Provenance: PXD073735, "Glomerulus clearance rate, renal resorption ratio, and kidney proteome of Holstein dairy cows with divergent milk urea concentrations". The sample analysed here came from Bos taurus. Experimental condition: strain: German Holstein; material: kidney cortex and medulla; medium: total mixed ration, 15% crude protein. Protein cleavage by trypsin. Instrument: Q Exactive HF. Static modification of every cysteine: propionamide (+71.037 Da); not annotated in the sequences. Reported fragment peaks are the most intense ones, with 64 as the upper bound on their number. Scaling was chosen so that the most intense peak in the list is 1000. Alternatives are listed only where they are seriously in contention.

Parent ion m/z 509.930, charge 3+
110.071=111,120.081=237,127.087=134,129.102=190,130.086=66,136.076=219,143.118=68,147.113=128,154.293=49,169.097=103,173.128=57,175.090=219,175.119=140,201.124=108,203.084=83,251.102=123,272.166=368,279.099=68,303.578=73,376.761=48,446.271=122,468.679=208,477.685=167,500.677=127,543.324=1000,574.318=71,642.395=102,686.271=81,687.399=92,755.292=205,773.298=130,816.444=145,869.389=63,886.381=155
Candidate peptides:
1) DPGSGSGGASLVPAVTR 0.90
PTMs: none | Theoretical neutral mass: 1526.7689 Da | Explained intensity: 49% | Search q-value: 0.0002 | Protein match: Solute carrier family 26 member 1 (SLC26A1, A0A3Q1M3P2) | Residues whose order the peaks leave open: D1-A9, A14-T16
Explained peaks: y1 +R 175.12, y4 +AVT 446.27, y5 +P 543.32, y5++ 272.17, y6 +V 642.40, b9 686.27, b10 +S 773.30, b11 +L 886.38, b10-H2O 755.29, internal-PA 169.10, internal-SL-CO 173.13, internal-SL 201.12